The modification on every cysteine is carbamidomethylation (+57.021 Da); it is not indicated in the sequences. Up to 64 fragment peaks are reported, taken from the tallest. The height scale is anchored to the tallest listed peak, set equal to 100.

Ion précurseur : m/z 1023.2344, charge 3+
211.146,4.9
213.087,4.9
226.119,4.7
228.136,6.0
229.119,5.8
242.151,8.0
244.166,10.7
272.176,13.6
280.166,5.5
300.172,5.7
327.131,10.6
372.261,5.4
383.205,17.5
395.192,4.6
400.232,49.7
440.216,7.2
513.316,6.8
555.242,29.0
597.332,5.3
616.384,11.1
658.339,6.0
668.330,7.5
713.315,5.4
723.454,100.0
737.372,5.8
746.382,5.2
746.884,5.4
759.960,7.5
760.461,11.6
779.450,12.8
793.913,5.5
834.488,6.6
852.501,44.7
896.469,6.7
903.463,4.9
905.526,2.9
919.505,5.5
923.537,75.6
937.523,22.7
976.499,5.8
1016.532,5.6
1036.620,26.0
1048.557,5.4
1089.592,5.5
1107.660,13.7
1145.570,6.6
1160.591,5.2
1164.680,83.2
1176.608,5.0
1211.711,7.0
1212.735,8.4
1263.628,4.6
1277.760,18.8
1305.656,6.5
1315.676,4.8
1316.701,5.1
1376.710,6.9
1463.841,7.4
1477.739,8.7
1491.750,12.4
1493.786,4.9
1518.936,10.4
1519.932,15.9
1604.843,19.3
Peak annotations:
m/z 400.232: y4
m/z 513.316: y5
m/z 723.454: y7
m/z 852.501: y8
m/z 923.537: y9
m/z 1036.620: y10
m/z 1107.660: y11
m/z 1164.680: y12
m/z 1277.760: y13
m/z 1463.841: y14
m/z 616.384: b5
m/z 779.450: b6
m/z 937.523: b8
m/z 1263.628: b11
m/z 1376.710: b12
m/z 1491.750: b13
m/z 746.382: b13++
m/z 1604.843: b14
m/z 1016.532: b18++
m/z 383.205: y4-NH3
m/z 834.488: y8-H2O
m/z 905.526: y9-H2O
m/z 919.505: b8-H2O
m/z 737.372: b13-H2O++
m/z 793.913: b14-H2O++
m/z 211.146: internal PL
m/z 213.087: internal PD
m/z 226.119: internal PGA
m/z 228.136: internal LN
m/z 229.119: internal ID
m/z 242.151: internal IGA
m/z 272.176: internal IW-CO
m/z 300.172: internal IW
m/z 327.131: internal PDN
m/z 440.216: internal PDNI
m/z 555.242: internal PDNID
m/z 668.330: internal PDNIDI
m/z 746.884: b13++ isotope
Peptide call: KFLNLYGTPDNIDIWIGAIAEPLLPGAR (prob. 99%)
Formula: C144H223N35O39; Precursor mass error: +8.8 ppm; Explained intensity: 79%; Bonds covered: 16 of 27; Source protein: Eosinophil peroxidase (EPX, P11678); Position in protein: 601-628; Organism: Homo sapiens; Residues the ladder does not order: K1-L5, G7-T8, P9-N11, P22-L23, P25-R28

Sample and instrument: Material from Homo sapiens was analysed. Conditions of this sample: material: colon mucosa biopsy (sigmoid); clinical group: ulcerative colitis (non-inflamed tissue); method: nanoLC C18, Q Exactive Plus, positive DDA, label-free. Cleaved with trypsin. Peptides were fragmented with HCD.